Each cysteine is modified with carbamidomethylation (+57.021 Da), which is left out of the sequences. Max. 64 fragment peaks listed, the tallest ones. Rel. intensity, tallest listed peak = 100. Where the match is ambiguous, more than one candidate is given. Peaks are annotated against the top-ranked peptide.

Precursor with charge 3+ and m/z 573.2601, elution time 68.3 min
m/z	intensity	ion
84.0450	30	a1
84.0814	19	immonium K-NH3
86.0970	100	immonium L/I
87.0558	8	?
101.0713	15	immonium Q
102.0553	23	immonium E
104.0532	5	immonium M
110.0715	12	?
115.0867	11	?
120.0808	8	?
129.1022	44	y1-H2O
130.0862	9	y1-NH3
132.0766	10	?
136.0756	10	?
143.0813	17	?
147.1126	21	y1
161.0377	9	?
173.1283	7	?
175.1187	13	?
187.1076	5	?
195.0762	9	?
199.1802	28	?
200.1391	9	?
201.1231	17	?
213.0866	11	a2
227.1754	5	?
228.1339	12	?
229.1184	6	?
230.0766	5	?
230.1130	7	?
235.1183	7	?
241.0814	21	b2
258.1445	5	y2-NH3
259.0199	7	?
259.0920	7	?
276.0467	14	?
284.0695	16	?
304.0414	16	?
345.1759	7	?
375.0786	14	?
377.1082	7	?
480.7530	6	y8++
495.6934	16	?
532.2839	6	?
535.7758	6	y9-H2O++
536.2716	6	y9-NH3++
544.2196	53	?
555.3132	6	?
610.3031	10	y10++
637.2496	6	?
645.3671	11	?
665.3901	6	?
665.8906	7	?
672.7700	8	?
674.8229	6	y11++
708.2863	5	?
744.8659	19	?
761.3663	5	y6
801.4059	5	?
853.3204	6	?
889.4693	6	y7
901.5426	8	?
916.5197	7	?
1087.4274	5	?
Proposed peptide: [Gln->pyro-Glu]-QEEEMQAKEDELQK
Posterior probability: 0.99
Competing matches: nothing close
Elemental formula: C70H112N18O30S; Calculated monoisotopic mass: 1716.7512 Da; Intensity explained: 42%; Backbone bonds with an ion: 7 of 13; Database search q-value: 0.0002; Precursor neutral mass: 1716.758 Da; Order taken from the database: Q1-E2, M5-Q6, E9-Q13

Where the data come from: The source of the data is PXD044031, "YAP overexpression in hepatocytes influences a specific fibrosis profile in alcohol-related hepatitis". This one is from Homo sapiens. Experimental condition: material: liver tissue; extract: insoluble fraction (RIPA pellet re-extraction). The protease used was trypsin. MS instrument: Q Exactive Plus | fragmentation: HCD.